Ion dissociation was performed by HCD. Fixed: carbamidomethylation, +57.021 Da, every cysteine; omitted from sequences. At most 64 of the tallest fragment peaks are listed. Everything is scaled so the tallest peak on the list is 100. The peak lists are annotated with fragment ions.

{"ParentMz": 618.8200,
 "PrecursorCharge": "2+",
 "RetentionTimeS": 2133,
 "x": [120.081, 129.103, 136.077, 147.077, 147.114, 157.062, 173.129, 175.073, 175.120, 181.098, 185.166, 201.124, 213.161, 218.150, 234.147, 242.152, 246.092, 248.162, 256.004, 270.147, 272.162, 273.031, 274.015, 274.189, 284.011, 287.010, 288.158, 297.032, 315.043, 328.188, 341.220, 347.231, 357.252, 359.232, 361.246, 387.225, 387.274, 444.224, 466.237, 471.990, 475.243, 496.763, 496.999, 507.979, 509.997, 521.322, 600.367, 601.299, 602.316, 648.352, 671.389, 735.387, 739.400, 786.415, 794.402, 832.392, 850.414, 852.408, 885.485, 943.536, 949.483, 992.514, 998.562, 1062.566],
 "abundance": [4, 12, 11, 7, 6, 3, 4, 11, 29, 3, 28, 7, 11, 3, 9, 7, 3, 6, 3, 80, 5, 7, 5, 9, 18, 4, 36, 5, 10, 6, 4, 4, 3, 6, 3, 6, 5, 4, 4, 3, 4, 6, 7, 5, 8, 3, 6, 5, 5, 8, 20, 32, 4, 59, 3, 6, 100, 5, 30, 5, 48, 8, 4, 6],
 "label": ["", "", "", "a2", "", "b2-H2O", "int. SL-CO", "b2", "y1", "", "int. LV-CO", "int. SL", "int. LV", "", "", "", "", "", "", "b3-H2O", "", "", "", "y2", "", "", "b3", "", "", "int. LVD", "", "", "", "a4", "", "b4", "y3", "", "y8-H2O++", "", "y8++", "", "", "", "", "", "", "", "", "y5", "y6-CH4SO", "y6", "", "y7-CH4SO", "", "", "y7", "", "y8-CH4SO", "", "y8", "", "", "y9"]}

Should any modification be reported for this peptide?
Yes (oxidation on M8).

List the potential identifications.
#1 SSLVDSNM[Oxidation]LVR (0.99)